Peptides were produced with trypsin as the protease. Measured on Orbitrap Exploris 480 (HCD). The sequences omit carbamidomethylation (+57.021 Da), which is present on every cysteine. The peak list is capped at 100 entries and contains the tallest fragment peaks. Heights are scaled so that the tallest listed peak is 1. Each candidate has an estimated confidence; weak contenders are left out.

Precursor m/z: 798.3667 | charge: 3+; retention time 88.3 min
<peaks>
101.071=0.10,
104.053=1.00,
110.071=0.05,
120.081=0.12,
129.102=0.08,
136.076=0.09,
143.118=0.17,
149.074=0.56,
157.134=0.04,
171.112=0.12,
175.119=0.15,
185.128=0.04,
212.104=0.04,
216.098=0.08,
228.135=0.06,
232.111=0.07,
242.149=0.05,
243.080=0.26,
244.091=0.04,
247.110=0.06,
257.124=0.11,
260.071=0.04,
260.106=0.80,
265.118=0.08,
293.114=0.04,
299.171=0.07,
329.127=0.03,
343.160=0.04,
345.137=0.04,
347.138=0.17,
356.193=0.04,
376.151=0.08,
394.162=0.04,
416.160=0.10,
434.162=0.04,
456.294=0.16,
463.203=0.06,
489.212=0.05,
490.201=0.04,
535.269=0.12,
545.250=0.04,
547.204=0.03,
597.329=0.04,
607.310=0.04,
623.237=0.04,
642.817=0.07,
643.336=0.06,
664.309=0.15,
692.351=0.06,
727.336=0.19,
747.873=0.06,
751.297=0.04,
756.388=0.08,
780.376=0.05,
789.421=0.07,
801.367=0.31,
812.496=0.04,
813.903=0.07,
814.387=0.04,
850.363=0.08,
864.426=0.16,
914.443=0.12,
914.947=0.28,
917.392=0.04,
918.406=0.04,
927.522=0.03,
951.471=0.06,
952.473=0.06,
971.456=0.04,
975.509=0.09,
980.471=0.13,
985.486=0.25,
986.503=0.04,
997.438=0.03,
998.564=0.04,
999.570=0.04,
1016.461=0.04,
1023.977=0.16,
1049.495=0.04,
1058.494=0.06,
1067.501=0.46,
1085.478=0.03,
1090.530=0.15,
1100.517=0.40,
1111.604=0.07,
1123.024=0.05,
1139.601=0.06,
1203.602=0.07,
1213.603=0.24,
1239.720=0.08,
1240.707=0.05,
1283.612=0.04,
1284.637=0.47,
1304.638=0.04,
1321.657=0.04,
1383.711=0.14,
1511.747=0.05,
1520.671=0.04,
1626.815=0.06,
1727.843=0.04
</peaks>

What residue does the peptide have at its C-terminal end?
Arginine, written R.

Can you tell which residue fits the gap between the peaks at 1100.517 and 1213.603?
The difference is 113.086, which corresponds to leucine or isoleucine (L/I), residue mass 113.084.

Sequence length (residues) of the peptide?
Length: 21 residues.

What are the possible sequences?
MQSSMTTDQVAIDALHETQMR
Certainty: 99%

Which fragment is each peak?
m/z 101.07: Q immonium
m/z 104.05: M immonium
m/z 110.07: H immonium
m/z 143.12: VA-CO internal
m/z 157.13: AI-CO internal
m/z 171.11: VA internal
m/z 175.12: y1
m/z 185.13: AI internal
m/z 216.10: QS internal
m/z 228.14: QV internal
m/z 232.11: a2
m/z 243.08: b2-NH3
m/z 244.09: DQ internal
m/z 260.11: b2
m/z 299.17: QVA internal
m/z 329.13: b3-H2O
m/z 343.16: DQV internal
m/z 347.14: b3
m/z 416.16: b4-H2O
m/z 535.27: y4
m/z 547.20: b5-H2O
m/z 607.31: y10++
m/z 642.82: y11++
m/z 664.31: y5
m/z 692.35: y12++
m/z 747.87: y13-NH3++
m/z 756.39: y13++
m/z 801.37: y6
m/z 813.90: y14++
m/z 864.43: y15++
m/z 914.44: y7
m/z 914.95: y16++
m/z 971.46: b18-H2O++
m/z 980.47: y17++
m/z 985.49: y8
m/z 1023.98: y18++
m/z 1058.49: y19-H2O++
m/z 1067.50: y19++
m/z 1100.52: y9
m/z 1123.02: y20-NH3++
m/z 1213.60: y10
m/z 1284.64: y11
m/z 1383.71: y12
m/z 1511.75: y13
m/z 1626.82: y14
m/z 1727.84: y15